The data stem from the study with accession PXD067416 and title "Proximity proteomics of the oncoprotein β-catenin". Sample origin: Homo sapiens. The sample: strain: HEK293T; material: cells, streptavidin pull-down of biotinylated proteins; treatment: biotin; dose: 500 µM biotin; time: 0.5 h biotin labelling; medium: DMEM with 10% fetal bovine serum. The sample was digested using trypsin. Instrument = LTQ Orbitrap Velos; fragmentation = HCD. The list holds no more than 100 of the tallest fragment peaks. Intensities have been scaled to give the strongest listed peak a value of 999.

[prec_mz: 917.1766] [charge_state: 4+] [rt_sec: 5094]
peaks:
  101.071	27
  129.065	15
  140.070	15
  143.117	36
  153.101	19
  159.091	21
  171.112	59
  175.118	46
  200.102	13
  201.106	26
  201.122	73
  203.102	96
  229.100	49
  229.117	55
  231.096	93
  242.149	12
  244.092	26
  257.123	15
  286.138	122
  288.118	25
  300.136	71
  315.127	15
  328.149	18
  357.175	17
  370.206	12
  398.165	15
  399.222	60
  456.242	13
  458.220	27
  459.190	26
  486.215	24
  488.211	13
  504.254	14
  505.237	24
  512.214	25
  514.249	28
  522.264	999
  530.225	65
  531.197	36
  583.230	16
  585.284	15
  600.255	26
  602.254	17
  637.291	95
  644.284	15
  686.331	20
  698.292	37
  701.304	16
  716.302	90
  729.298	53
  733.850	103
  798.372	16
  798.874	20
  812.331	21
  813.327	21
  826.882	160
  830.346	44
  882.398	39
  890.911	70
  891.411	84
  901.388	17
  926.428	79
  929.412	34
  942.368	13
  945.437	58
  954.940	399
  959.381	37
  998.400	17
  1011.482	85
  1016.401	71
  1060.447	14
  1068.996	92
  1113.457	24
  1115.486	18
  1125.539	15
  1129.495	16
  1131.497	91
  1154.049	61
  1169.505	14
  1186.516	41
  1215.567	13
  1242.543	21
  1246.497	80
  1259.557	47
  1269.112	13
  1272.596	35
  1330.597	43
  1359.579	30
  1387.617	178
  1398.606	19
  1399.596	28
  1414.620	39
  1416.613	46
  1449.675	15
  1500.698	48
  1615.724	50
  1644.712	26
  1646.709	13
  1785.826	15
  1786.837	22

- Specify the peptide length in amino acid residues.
  A total of 33 residues.

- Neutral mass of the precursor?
  Neutral mass: 3664.677 Da; formula: (m/z − 1.00728) × 4.

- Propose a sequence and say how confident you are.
  TEPMAWNETADLGLDIGAQGEPLGYRQDDPSYR
Probability: 0.99

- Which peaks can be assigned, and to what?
  Q immonium 101.071; internal GA 129.065; internal LG-CO 143.117; W immonium 159.091; internal LG 171.112; y1 175.118; internal AQ 200.102; internal PM-CO 201.106; internal DL-CO 201.122; a2 203.102; internal PM 229.100; internal DL 229.117; b2 231.096; internal IGA 242.149; internal NE 244.092; internal GAQ 257.123; internal DLG 286.138; internal TAD 288.118; internal PMA 300.136; internal QGE 315.127; b3 328.149; internal ADLG 357.175; internal IGAQ 370.206; internal DLGL 399.222; b4 459.190; internal PMAW 486.215; y4-H2O 504.254; y4-NH3 505.237; b5-H2O 512.214; y4 522.264; b5 530.225; internal PMAWN 600.255; y5 637.291; b6-H2O 698.292; b6 716.302; internal PMAWNE 729.298; y12++ 733.850; y13++ 798.372; y13++ M+1 798.874; b7-H2O 812.331; b7-NH3 813.327; y14++ 826.882; b7 830.346; y15-NH3++ 882.398; y15++ 890.911; y15++ M+1 891.411; y16++ 926.428; b8-NH3 942.368; y17++ 954.940; b8 959.381; y18++ 1011.482; y19++ 1068.996; b10-H2O 1113.457; y20++ 1125.539; y21++ 1154.049; b11 1246.497; b12 1359.579; b13 1416.613; y12-NH3 1449.675; b15 1644.712

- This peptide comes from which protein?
  Catenin beta-1 (CTNNB1, P35222), residues 685 to 717.

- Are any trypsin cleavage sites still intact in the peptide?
  After R26; 1 in total.

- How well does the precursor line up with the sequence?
  The computed m/z is 917.1758; the error is therefore +0.9 ppm.